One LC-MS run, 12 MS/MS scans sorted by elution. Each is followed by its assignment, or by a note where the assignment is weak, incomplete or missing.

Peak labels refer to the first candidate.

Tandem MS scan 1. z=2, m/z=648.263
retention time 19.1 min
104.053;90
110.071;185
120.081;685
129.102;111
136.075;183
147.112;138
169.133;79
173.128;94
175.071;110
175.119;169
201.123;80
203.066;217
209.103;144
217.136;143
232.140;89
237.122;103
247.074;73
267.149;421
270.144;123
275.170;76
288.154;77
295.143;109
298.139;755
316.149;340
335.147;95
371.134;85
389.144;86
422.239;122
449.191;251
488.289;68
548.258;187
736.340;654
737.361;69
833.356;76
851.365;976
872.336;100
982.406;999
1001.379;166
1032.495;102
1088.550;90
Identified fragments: [(120.081, "immonium F"), (129.102, "y1-H2O"), (136.075, "immonium Y"), (147.112, "y1"), (267.149, "a2"), (295.143, "b2"), (872.336, "y6"), (1001.379, "y7")]
Match: FFEC[Carbamidomethyl]C[Carbamidomethyl]QNYK [90%]
Modified residues: carbamidomethylation on C4 and carbamidomethylation on C5
Bonds covered: 3 of 8

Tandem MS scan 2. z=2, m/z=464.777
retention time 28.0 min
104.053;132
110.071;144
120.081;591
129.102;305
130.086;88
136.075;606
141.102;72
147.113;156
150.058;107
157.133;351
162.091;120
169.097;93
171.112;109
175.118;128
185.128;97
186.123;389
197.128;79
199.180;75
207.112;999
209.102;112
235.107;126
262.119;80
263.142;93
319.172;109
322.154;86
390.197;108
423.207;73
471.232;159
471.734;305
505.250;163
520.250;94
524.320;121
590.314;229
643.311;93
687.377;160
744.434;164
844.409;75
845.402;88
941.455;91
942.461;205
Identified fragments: [(157.133, "a2"), (175.118, "y1"), (185.128, "b2"), (744.434, "y6")]
Match: ALEELVVR [40%]; else ALDLGVNVK [5%]
Further peaks fit a co-eluting peptide: SFNVPTTHWSGR, charge 3, m/z 463.56; its peaks: b2 235.107, y3 319.172, y4 505.250, y7 844.409, y8 941.455

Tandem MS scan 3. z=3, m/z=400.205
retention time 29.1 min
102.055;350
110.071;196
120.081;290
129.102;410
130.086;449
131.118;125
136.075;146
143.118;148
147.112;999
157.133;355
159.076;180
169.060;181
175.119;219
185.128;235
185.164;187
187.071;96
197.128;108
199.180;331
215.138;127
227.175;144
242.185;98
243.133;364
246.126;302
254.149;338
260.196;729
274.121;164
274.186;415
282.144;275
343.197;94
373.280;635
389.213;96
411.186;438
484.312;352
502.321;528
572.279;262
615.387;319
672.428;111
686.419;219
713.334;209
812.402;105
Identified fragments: [(110.071, "immonium H"), (129.102, "y1-H2O"), (130.086, "y1-NH3"), (147.112, "y1"), (246.126, "a2"), (274.121, "b2"), (713.334, "y6"), (812.402, "y7")]
Match: LC[Carbamidomethyl]LVGADHWK [90%]
Modified residues: carbamidomethylation on C2
Bonds covered: 4 of 9

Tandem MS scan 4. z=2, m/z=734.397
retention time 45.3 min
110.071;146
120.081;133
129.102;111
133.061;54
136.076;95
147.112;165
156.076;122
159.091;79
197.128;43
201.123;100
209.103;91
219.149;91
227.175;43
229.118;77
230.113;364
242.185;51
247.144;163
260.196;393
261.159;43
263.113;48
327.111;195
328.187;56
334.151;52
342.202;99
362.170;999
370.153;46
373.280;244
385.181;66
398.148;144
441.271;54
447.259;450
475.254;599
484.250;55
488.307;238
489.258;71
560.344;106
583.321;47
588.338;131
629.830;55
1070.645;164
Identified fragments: [(110.071, "immonium H"), (129.102, "y1-H2O"), (147.112, "y1"), (242.185, "y2-H2O"), (260.196, "y2"), (263.113, "b2-CH4SO"), (327.111, "b2"), (334.151, "b3-CH4SO"), (370.153, "a3"), (398.148, "b3"), (1070.645, "y10")]
Match: [Acetyl]-M[Oxidation]HAPVLVLSDSLK [90%]
Modified residues: acetylation on the N-terminus and oxidation on M1
Bonds covered: 4 of 12

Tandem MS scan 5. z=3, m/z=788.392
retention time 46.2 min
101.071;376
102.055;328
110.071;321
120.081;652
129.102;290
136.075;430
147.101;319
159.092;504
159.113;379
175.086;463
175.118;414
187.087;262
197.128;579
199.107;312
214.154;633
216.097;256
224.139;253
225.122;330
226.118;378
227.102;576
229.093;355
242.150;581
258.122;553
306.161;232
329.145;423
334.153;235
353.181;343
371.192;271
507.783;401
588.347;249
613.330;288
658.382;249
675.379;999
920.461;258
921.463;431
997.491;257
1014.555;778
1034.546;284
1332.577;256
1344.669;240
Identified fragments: [(101.071, "a1"), (102.055, "immonium E"), (110.071, "immonium H"), (159.092, "immonium W"), (175.118, "y1"), (199.107, "int. EP-CO"), (214.154, "a2"), (216.097, "int. TN"), (224.139, "b2-H2O"), (225.122, "b2-NH3"), (227.102, "int. EP"), (242.150, "b2"), (353.181, "b3-H2O"), (371.192, "b3"), (507.783, "y9^2"), (588.347, "y5"), (675.379, "y6"), (1014.555, "y9"), (1332.577, "b11-NH3"), (1344.669, "y12")]
Match: QLEPDWHIDTNPEISTQLAR [90%]
Modified residues: none
Bonds covered: 7 of 19

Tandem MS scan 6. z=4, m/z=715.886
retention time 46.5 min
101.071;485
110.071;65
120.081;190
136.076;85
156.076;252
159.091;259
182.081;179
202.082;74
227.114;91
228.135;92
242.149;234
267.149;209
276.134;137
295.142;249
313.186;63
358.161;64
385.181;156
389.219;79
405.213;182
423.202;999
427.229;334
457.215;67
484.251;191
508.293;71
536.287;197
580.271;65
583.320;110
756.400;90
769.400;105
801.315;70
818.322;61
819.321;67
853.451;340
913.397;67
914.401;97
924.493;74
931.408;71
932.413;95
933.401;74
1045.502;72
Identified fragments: [(101.071, "immonium Q"), (136.076, "immonium Y"), (242.149, "b3"), (313.186, "b4"), (427.229, "y8^2"), (756.400, "y7"), (853.451, "y8"), (924.493, "y9")]
Match: AAVAYEPNKPLVIEDVQVAPPQAGEVR [60%]

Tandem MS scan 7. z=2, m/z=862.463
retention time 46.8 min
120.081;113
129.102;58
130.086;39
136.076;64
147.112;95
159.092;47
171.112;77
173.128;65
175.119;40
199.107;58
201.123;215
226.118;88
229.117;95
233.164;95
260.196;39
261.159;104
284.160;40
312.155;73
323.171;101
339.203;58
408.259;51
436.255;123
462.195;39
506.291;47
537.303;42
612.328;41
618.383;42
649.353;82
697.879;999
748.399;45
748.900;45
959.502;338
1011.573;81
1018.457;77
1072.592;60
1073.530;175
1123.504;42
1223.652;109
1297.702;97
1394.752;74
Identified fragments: [(129.102, "y1-H2O"), (130.086, "y1-NH3"), (147.112, "y1"), (171.112, "int. TP-CO"), (199.107, "int. TP"), (201.123, "a2"), (226.118, "int. PQ"), (229.117, "b2"), (260.196, "y2"), (312.155, "b3-H2O"), (323.171, "int. PPQ"), (339.203, "int. PQI"), (436.255, "int. PPQI"), (618.383, "y6"), (649.353, "y12^2"), (697.879, "y13^2"), (748.399, "y14^2"), (748.900, "y14^2+i"), (959.502, "y9"), (1072.592, "y10"), (1297.702, "y12"), (1394.752, "y13")]
Match: EVTPPQIPEDLSSAIK [99%]
Modified residues: none
Bonds covered: 8 of 15

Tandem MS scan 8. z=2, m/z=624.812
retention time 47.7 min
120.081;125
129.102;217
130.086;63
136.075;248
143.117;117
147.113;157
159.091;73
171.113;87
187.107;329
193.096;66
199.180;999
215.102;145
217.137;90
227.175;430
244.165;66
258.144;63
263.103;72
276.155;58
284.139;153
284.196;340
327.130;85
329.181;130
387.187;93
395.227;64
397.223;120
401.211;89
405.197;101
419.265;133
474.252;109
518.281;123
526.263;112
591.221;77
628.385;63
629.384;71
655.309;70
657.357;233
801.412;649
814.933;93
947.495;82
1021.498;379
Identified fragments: [(120.081, "immonium F"), (129.102, "y1-H2O"), (130.086, "y1-NH3"), (147.113, "y1"), (159.091, "immonium W"), (187.107, "a2"), (215.102, "b2"), (474.252, "y7^2"), (947.495, "y7")]
Match: DVSPQEWIFK [90%]
Modified residues: none
Bonds covered: 3 of 9
Further peaks fit a co-eluting peptide: LLGYPWIEEK, charge 2, m/z 624.34; its peaks: b2 227.175, y2 276.155, b3 284.196, y3 405.197, y4 518.281, y6 801.412, y8 1021.498

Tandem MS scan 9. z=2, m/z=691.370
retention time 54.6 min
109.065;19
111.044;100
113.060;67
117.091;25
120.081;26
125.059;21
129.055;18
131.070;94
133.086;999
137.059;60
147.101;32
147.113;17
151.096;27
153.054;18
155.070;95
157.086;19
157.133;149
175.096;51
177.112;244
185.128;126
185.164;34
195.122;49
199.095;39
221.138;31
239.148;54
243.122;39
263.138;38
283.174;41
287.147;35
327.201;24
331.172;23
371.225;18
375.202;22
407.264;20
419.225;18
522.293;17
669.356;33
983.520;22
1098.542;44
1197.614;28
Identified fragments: [(120.081, "immonium F"), (147.113, "y1"), (157.133, "a2"), (185.128, "b2"), (407.264, "y3"), (522.293, "y4"), (669.356, "y5"), (983.520, "y8"), (1098.542, "y9"), (1197.614, "y10")]
Match: ALVDSNIFDLFK [99%]
Modified residues: none
Bonds covered: 7 of 11

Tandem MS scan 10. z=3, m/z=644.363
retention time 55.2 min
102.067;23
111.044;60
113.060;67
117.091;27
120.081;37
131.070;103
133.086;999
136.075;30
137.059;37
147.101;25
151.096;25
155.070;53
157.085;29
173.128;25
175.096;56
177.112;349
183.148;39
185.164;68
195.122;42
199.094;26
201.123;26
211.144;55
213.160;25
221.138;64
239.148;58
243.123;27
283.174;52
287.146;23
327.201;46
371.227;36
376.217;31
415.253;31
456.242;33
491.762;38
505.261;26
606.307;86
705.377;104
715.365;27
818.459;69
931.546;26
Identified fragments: [(376.217, "y4"), (505.261, "y5"), (606.307, "y6"), (705.377, "y7"), (715.365, "b7"), (818.459, "y8"), (931.546, "y9")]
Match: VSAQSELLTALLVTEAGTK [90%]
Modified residues: none
Bonds covered: 7 of 18

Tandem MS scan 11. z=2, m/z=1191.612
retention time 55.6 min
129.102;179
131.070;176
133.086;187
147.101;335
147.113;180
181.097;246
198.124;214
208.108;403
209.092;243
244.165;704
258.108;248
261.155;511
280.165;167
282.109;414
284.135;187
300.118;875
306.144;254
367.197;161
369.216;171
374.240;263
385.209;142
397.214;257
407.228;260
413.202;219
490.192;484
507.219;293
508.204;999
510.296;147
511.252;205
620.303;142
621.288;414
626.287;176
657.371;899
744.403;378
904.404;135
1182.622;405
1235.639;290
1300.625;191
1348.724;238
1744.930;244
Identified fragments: [(129.102, "y1-H2O"), (147.113, "y1"), (198.124, "a2"), (208.108, "b2-H2O"), (209.092, "b2-NH3"), (261.155, "y2"), (282.109, "int. PSD-H2O"), (300.118, "int. PSD"), (306.144, "b3-NH3"), (374.240, "y3"), (413.202, "int. PSDL"), (507.219, "b5-H2O"), (508.204, "b5-NH3"), (620.303, "b6-H2O"), (621.288, "b6-NH3"), (657.371, "y5"), (744.403, "y6"), (904.404, "b9-NH3"), (1182.622, "precursor-H2O^2"), (1235.639, "y11"), (1348.724, "y12"), (1744.930, "y16")]
Match: QPPSDLPDAILGSSFLSPWINK [90%]
Modified residues: none
Bonds covered: 8 of 21

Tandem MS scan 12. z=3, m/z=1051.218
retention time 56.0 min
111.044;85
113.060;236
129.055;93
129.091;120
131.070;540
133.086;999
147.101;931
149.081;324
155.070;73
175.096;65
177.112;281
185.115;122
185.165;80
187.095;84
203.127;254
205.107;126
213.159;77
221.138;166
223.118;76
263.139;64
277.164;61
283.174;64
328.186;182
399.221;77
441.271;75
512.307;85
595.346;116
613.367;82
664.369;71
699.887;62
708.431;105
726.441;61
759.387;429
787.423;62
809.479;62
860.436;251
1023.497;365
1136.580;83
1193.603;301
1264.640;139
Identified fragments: [(185.165, "a2"), (213.159, "b2"), (328.186, "b3"), (399.221, "int. VDLA"), (441.271, "b4"), (512.307, "b5"), (595.346, "b6-H2O"), (708.431, "b7-H2O"), (726.441, "b7"), (759.387, "y7"), (809.479, "b8-H2O"), (860.436, "y8"), (1023.497, "y9"), (1136.580, "y10"), (1193.603, "y11"), (1264.640, "y12")]
Match: IVDLATLTGAC[Carbamidomethyl]VIALGTSMAGIYTPSDELAK [90%]
Modified residues: carbamidomethylation on C11
Bonds covered: 11 of 30

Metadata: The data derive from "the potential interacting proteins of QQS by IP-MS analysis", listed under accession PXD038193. This one is from Arabidopsis thaliana. The sample: material: anthers; time: flower stage 12-15; genotype: wild type; extract: anti-FLAG immunoprecipitation. Protease used: trypsin. MS2 spectra: HCD, acquired on LTQ.